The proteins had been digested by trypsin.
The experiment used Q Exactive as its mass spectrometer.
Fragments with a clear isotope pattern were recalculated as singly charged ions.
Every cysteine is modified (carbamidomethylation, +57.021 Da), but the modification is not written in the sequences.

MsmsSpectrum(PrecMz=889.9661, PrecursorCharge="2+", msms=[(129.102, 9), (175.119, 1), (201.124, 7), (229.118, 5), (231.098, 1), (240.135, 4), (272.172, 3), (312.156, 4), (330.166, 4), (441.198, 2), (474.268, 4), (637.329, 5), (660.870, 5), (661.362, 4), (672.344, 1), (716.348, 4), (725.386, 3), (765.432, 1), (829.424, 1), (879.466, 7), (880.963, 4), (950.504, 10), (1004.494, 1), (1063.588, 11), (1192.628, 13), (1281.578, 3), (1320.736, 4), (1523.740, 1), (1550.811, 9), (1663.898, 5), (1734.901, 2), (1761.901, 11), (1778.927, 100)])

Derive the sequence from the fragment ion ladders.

For precursor m/z 889.9661 and charge 2+: neutral mass 1777.918 Da.

y series (read from the C-terminus; start 19.018, water plus a proton):
y1 175.119: +156.101 = R
y2 272.172: +97.053 = P
y4 474.268: +202.096 = possibly A + M, or T + T
y5 637.329: +163.061 = Y
y6 765.432: +128.103 = K
y7 879.466: +114.034 = N
y8 950.504: +71.038 = A
y9 1063.588: +113.084 = L/I
y10 1192.628: +129.040 = E
y11 1320.736: +128.108 = K
y13 1550.811: +230.075 = possibly E + T
y14 1663.898: +113.087 = L/I
Mass difference, last y ion to MH+: 115.03 = D

b series, reading in from the N-terminus, initial value a proton (1.007):
b2 229.118: +228.111 = possibly D + L/I, or E + V, or M + P
b3 330.166: +101.048 = T
b 716.348: +386.182 = an unresolved gap
b 829.424: +113.076 = L/I

b 330.166 plus y 1320.736 differs from the neutral mass plus two protons by 129.03 = E

So far the sequence reads DLTEKELANKY[202.096]PR, with masses in place of the unread parts. Each L may be isoleucine.

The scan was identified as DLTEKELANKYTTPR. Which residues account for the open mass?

202.096: TT, 202.095 by calculation
Its calculated mass is 1777.921 Da, and the precursor gives 1777.918.

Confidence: firm
Explained peaks: 175.119 (y1), 201.124 (a2), 229.118 (b2), 231.098 (TE internal), 272.172 (y2), 312.156 (b3-H2O), 330.166 (b3), 441.198 (b4-H2O), 474.268 (y4), 637.329 (y5), 660.870 (y11++), 716.348 (b6), 725.386 (y12++), 765.432 (y6), 829.424 (b7), 879.466 (y7), 880.963 (p-H2O++), 950.504 (y8), 1063.588 (y9), 1192.628 (y10), 1320.736 (y11), 1550.811 (y13), 1663.898 (y14), 1778.927 (p)